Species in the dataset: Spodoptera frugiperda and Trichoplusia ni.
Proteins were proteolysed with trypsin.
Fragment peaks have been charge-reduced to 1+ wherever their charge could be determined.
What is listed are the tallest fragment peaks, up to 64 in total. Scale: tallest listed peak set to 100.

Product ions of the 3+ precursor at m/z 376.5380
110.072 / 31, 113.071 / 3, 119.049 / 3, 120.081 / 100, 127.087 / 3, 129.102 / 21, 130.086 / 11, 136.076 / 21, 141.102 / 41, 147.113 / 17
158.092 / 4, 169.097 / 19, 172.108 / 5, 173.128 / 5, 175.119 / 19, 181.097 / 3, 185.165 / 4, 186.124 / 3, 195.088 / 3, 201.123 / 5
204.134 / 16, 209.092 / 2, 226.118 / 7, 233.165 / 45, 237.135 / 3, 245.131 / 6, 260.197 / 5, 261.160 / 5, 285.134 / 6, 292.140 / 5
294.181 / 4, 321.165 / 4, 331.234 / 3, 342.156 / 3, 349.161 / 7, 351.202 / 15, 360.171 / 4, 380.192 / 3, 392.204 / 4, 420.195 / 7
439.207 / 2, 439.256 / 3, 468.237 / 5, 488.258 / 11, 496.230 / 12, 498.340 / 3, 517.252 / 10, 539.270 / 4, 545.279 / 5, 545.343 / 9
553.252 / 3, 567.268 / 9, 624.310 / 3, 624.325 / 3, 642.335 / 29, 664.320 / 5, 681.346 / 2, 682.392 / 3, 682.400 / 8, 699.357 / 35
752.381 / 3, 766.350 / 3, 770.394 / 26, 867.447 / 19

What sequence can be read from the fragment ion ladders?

Precursor m/z 376.5380, charge 3+, neutral mass 1126.592 Da.

From the C-terminus, the y series, with water plus one proton (19.018) as its origin:
y1 147.113: +128.095 = K
y2 204.134: +57.021 = G
y3 351.202: +147.068 = F
y4 488.258: +137.056 = H
y5 545.279: +57.021 = G
y6 642.335: +97.056 = P
y7 699.357: +57.022 = G
y8 770.394: +71.037 = A
y9 867.447: +97.053 = P
Delta (MH+ - last y): 260.15 = a gap that fits F + L/I (order open)

The steps fix {260.15}PAGPGHFGK, where a mass stands for residues that they leave open.

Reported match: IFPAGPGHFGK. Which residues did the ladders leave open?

260.15 Da is IF, whose residues add up to 260.152.
Its calculated mass is 1126.592 Da, and the precursor gives 1126.592.

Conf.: 99%
Fragment annotation: 120.081 is immonium F | 233.165 is a2 | 141.102 is PA-28 internal | 699.357 is y7 | 110.072 is immonium H | 642.335 is y6 | 770.394 is y8 | 129.102 is y1-18 | 169.097 is PA internal | 867.447 is y9 | 147.113 is y1 | 204.134 is y2 | 351.202 is y3 | 496.230 is PGHFG internal | 488.258 is y4 | 130.086 is y1-17 | 517.252 is PAGPGH internal | 349.161 is GPGH internal | 226.118 is PAG internal | 285.134 is HF internal | 261.160 is b2 | 292.140 is PGH internal | 545.279 is y5 | 186.124 is y2-18 | 380.192 is PAGPG internal | 342.156 is GHF internal | 195.088 is GH internal | 439.207 is PGHF internal